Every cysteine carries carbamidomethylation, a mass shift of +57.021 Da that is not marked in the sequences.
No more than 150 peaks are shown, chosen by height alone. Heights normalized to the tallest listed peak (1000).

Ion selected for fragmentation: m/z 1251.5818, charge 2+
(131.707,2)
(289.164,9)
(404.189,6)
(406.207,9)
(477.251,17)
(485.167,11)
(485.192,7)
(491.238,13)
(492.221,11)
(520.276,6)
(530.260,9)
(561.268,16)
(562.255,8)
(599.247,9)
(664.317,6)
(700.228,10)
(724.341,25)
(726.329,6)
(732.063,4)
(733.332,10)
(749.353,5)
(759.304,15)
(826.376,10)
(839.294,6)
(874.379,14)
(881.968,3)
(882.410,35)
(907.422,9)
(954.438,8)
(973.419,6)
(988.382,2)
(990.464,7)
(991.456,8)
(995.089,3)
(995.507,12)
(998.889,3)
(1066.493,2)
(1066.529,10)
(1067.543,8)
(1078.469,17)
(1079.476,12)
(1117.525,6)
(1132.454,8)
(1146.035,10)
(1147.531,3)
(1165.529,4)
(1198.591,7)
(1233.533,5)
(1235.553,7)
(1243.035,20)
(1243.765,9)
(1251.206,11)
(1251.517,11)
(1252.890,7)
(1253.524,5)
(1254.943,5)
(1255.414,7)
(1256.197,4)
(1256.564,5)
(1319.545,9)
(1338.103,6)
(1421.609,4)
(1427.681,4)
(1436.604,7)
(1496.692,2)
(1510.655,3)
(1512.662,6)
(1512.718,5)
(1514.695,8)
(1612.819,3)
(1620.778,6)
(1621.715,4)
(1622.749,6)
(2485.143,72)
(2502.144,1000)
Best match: TNIFADDNVSSSNAALGTYASNNR (60%); or something unlisted (40%)
Annotated peaks:
289.164	y2
561.268	y5
724.341	y6
882.410	y8
995.507	y9
1066.529	y10
1512.718	y15
990.464	b9
1436.604	b14
1620.778	b16
1078.469	y21-H2O++
530.260	b5-NH3
973.419	b9-NH3
1233.533	b12-H2O
2502.144	precursor

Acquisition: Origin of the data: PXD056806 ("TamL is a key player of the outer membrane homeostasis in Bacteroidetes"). Sample species: Flavobacterium johnsoniae. The sample: medium: CYE medium. Proteins were digested with trypsin. MS/MS acquired on timsTOF Pro.